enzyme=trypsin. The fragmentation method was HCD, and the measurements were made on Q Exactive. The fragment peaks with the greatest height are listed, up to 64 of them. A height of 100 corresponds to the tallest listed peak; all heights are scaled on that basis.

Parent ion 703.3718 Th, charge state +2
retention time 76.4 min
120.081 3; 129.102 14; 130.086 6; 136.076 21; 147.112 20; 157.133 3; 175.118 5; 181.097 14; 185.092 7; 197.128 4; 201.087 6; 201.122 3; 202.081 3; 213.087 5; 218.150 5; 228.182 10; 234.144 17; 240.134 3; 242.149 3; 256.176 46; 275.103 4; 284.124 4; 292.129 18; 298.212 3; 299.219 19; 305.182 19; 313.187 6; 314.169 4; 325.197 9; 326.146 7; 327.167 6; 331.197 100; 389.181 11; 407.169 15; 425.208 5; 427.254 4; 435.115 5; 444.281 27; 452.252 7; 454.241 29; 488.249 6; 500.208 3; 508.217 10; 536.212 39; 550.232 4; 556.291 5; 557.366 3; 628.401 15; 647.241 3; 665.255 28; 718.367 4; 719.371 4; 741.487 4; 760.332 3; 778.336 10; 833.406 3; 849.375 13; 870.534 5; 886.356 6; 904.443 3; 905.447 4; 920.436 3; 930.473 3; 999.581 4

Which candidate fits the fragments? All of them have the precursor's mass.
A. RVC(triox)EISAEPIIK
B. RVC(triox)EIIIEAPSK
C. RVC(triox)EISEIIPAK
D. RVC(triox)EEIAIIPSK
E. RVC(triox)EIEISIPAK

D fits best. For the b and y ions, the match counts are 6 for A, 8 for B, 7 for C, 14 for D and 9 for E.

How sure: 90%
Fragment matches:
- y1-H2O, 129.102
- y1-NH3, 130.086
- y1, 147.112
- int PS, 185.092
- a2, 228.182
- y2, 234.144
- b2, 256.176
- int IAI, 298.212
- y3-H2O, 313.187
- y3-NH3, 314.169
- y3, 331.197
- b3, 407.169
- y4-NH3, 427.254
- y4, 444.281
- a4, 508.217
- b4, 536.212
- y5, 557.366
- y6, 628.401
- b5-H2O, 647.241
- b5, 665.255
- y7, 741.487
- b6-H2O, 760.332
- b6, 778.336
- b7, 849.375
- y8, 870.534